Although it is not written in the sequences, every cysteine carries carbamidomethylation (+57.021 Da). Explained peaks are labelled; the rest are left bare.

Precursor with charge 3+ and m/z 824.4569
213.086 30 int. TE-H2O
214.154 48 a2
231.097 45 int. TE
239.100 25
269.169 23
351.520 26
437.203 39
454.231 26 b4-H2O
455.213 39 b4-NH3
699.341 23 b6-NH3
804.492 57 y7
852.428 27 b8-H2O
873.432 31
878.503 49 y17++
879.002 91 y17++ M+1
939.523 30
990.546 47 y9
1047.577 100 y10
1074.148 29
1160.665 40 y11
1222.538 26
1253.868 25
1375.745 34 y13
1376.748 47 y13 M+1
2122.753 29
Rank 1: QLTEMLPGILSQLGADSLTSLRK
ID confidence: good
Could also be: nothing close
Mods: none; Mass error: +1.0 ppm; Bond coverage: 6 of 22; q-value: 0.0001; Species: Sparus aurata; Neutral mass: 2470.349 Da; Order not fixed by the main ion series: Q1-L6, P7-L10, S11-Q12, A15-D16, S17-K23

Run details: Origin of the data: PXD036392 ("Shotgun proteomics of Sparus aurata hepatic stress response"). Species sampled: Sparus aurata. Sample details: material: liver; trial: net handling; time: 45 days. The proteins had been digested by trypsin. Recorded on Q Exactive.